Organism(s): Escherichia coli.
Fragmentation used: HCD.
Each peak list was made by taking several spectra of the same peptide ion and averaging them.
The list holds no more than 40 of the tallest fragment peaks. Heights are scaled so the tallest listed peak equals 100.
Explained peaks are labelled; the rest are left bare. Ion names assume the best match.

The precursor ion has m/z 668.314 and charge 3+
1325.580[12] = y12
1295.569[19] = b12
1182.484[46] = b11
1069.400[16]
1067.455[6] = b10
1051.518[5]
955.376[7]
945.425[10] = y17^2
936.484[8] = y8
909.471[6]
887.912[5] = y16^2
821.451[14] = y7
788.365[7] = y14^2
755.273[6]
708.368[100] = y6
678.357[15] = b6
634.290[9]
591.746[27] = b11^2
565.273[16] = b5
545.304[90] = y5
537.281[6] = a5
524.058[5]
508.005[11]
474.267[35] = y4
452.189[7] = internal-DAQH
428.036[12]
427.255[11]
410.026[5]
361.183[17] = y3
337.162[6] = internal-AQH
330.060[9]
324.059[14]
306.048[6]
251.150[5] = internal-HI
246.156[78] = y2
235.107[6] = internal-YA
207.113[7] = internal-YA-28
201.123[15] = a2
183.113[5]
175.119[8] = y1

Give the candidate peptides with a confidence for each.
IDAQHIGGC[Carbamidomethyl]DDLYALDAR
Confidence: almost certain, 99%

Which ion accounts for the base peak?
m/z 708.368 = y6; the last 6 residues (YALDAR), charge 1+.

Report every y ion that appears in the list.
y1, y2, y3, y4, y5, y6, y7, y8, y12, y14, y16 and y17.

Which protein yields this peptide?
Glutaredoxin 3 (grxC, P0AC62), residues 58 to 75.